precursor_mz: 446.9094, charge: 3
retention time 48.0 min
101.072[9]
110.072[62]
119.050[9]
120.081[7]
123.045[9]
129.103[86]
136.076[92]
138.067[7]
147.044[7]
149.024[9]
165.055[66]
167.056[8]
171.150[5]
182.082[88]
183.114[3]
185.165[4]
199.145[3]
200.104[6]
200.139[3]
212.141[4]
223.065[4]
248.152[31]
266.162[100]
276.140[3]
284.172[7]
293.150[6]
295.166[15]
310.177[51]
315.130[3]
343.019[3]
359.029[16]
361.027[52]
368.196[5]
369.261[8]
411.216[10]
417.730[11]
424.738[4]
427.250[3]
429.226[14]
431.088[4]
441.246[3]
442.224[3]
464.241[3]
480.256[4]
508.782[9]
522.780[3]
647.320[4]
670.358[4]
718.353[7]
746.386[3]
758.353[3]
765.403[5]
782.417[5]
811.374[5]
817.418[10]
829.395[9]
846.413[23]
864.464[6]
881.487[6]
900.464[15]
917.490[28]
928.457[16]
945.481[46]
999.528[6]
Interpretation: KM[Oxidation]KQDAQVVLY
P(correct): 99%
Mods: oxidation on M2
Molecular formula: C59H99N15O18S
Precursor error: +3.8 ppm
Explained intensity: 34%
Bonds covered: 7 of 10
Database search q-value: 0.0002
Organism: Homo sapiens
Observed mass: 1337.706 Da
Interpreted peaks: y1 (182.08), y2 (295.17), b2 (276.14), b5 (647.32), b6 (718.35), b7 (846.41), b8 (945.48), b9++ (522.78), b2-CH4SO (212.14), b7-CH4SO (782.42), b7-NH3 (829.40), b8-CH4SO (881.49), b8-NH3 (928.46), b8-H2O++ (464.24), a8 (917.49), internal QDA (315.13), immonium Q (101.07), immonium Y (136.08)

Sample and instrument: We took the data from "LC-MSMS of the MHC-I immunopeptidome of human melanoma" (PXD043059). Sample from Homo sapiens. Conditions of this sample: extract: MHC class I immunoprecipitated peptides. The spectra come from peptides that were not subjected to protease digestion. Data were collected on orbitrap.